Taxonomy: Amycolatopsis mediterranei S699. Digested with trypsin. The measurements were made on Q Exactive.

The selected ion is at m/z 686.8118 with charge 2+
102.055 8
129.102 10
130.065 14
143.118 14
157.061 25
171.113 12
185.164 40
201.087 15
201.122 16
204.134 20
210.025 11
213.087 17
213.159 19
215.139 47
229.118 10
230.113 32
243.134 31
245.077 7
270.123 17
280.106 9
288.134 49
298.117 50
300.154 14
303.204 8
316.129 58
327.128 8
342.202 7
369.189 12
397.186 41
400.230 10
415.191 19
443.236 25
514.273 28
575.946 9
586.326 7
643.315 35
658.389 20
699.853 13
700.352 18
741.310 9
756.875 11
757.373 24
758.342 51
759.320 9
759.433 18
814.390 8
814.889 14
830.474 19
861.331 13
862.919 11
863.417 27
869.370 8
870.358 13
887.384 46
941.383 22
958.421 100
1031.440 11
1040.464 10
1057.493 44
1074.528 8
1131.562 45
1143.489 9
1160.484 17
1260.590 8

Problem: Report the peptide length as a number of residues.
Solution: The peptide has 12 residues.

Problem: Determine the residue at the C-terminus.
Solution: The residue is asparagine (N).

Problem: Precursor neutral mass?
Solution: Computed: 1371.609 Da. Method: (m/z − 1.00728) × 2.

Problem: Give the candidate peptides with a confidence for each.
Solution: EWVAEDEAGRPN, very high

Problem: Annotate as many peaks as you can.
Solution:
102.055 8 a1
129.102 10 ?
130.065 14 ?
143.118 14 internal VA-CO
157.061 25 ?
171.113 12 internal VA
185.164 40 ?
201.087 15 internal AE
201.122 16 ?
204.134 20 ?
210.025 11 ?
213.087 17 y2-NH3
213.159 19 ?
215.139 47 ?
229.118 10 ?
230.113 32 y2
243.134 31 ?
245.077 7 internal ED
270.123 17 ?
280.106 9 ?
288.134 49 a2
298.117 50 b2-H2O
300.154 14 internal VAE
303.204 8 ?
316.129 58 b2
327.128 8 ?
342.202 7 ?
369.189 12 y3-NH3
397.186 41 b3-H2O
400.230 10 ?
415.191 19 ?
443.236 25 y4
514.273 28 y5
575.946 9 ?
586.326 7 ?
643.315 35 y6
658.389 20 ?
699.853 13 ?
700.352 18 ?
741.310 9 y7-NH3
756.875 11 ?
757.373 24 ?
758.342 51 y7
759.320 9 ?
759.433 18 ?
814.390 8 ?
814.889 14 ?
830.474 19 ?
861.331 13 ?
862.919 11 ?
863.417 27 ?
869.370 8 y8-H2O
870.358 13 y8-NH3
887.384 46 y8
941.383 22 ?
958.421 100 y9
1031.440 11 ?
1040.464 10 y10-NH3
1057.493 44 y10
1074.528 8 ?
1131.562 45 ?
1143.489 9 ?
1160.484 17 ?
1260.590 8 ?

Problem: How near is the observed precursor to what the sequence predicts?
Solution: The computed m/z is 686.8100; the error is therefore +2.6 ppm.